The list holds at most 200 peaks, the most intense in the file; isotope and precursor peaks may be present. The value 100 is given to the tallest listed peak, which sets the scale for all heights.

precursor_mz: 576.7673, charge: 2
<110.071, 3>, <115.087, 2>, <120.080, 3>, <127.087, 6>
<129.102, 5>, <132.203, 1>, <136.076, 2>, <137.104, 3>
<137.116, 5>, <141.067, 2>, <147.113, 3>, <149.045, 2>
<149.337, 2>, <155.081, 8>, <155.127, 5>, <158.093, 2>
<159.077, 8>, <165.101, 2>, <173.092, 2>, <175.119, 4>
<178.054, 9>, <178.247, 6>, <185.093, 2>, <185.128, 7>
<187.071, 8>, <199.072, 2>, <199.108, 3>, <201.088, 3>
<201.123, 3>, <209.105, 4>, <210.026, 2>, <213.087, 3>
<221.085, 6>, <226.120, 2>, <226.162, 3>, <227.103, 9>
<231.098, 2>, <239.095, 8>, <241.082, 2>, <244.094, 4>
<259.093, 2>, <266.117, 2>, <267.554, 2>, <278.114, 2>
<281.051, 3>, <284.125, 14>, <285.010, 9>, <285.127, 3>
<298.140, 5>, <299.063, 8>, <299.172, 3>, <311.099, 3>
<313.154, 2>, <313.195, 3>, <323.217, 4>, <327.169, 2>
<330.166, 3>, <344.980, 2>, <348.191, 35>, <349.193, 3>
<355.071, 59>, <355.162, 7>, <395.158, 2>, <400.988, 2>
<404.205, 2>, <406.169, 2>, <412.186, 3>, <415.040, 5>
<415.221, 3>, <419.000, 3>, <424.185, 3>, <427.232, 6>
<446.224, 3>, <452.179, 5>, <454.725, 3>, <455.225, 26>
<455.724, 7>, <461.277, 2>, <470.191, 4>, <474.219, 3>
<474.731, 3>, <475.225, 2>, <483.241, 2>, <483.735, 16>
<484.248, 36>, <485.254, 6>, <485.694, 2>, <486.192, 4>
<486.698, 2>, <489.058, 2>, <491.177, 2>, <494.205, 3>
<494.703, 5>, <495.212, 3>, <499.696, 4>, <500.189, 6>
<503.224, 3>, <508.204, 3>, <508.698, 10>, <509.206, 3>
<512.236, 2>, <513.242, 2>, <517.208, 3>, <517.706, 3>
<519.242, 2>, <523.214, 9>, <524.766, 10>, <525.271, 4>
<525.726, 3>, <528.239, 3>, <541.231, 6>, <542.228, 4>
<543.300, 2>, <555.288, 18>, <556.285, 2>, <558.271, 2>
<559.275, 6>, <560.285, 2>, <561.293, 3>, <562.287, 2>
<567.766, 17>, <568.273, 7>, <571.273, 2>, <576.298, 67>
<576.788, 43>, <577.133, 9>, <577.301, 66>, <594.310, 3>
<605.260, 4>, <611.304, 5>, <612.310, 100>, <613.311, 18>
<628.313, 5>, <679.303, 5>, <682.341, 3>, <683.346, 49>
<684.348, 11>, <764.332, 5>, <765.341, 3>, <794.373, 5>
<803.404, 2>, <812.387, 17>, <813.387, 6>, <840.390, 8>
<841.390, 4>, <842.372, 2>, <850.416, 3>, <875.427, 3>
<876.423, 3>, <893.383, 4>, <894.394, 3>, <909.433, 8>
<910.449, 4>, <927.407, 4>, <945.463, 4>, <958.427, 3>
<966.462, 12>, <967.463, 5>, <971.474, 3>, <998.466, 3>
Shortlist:
1) GEGPEAGAGGAGGR[Label:13C(6)15N(4)] (prob. 99%)
PTMs: a heavy SILAC label on R14 | Bonds covered: 10 of 13 | Protein: Isoform 2 of Extended synaptotagmin-2 (ESYT2, A0FGR8-2) | Protein positions: 54-67 | Species: Homo sapiens
Interpreted peaks: 127.087: int GP-CO | 155.081: int GP | 159.077: a2 | 173.092: int EA-CO | 185.128: y1 | 187.071: b2 | 199.108: int PE-CO | 201.088: int EA | 227.103: int PE | 244.094: b3 | 284.125: int EGP | 285.127: int EGP M+1 | 298.140: y8-NH3²⁺ | 299.172: y3 | 355.162: int GPEA | 427.232: y5 | 446.224: y11-H2O²⁺ | 452.179: b5-H2O | 455.225: y11²⁺ | 455.724: y11²⁺ M+1 | 470.191: b5 | 474.731: y12-H2O²⁺ | 483.735: y12²⁺ | 484.248: y6 | 485.254: y6 M+1 | 523.214: b6-H2O | 541.231: b6 | 555.288: y7 | 567.766: prec-H2O²⁺ | 568.273: prec-H2O²⁺ M+1 | 612.310: y8 | 613.311: y8 M+1 | 683.346: y9 | 684.348: y9 M+1 | 794.373: y10-H2O | 812.387: y10 | 813.387: y10 M+1 | 893.383: b12-H2O | 894.394: b12-H2O M+1 | 909.433: y11 | 966.462: y12 | 967.463: y12 M+1

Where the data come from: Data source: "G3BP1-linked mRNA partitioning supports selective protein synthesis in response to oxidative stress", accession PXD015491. Sample from Homo sapiens. Digestion of the proteins employed trypsin. The spectra come from Orbitrap Fusion Lumos, and fragmentation was by HCD.